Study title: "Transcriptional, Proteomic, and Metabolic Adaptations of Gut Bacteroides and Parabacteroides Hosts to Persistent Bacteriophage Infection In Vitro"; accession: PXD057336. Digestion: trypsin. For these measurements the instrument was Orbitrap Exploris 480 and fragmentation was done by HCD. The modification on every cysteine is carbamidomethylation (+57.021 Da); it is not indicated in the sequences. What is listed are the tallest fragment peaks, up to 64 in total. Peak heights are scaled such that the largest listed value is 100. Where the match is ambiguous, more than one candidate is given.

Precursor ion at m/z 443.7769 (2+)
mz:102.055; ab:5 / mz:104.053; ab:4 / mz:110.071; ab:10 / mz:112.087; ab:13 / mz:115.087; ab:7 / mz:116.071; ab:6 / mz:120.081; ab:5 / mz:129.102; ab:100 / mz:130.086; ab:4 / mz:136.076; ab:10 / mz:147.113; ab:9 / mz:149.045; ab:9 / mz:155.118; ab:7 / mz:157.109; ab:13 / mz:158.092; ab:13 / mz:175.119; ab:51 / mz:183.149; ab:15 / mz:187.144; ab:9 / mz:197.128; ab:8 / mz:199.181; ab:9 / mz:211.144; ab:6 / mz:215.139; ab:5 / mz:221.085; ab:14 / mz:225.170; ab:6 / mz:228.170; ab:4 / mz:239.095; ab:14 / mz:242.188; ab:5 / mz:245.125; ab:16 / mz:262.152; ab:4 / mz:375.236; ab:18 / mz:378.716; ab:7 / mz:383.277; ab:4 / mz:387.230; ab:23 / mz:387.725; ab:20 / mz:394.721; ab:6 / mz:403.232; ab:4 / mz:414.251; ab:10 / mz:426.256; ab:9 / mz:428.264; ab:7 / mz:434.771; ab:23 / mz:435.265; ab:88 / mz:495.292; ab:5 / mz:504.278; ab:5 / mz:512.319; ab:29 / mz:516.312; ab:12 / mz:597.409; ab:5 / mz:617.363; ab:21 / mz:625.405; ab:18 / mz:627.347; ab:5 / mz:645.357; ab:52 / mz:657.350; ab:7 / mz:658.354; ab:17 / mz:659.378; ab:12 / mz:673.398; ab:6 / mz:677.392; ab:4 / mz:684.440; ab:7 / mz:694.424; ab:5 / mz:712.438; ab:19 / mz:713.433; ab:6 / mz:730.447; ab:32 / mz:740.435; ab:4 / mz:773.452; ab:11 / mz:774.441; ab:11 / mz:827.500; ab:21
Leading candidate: RIIEISR 99%
Modified residues: none
Precursor error: -0.4 ppm
Intensity explained: 43%
Backbone bonds with an ion: 6 of 6
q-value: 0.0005
Precursor neutral mass: 885.539 Da
Order not fixed by the main ion series: none
Peak labels:
102.06  E immonium
112.09  R-NH3 immonium
157.11  y1-H2O
158.09  y1-NH3
175.12  y1
245.13  y2-NH3
262.15  y2
375.24  y3
383.28  b3
434.77  precursor-H2O++
435.27  precursor-NH3++
495.29  b4-NH3
504.28  y4
512.32  b4
597.41  a5
617.36  y5
625.41  b5
684.44  a6
694.42  b6-H2O
712.44  b6
730.45  y6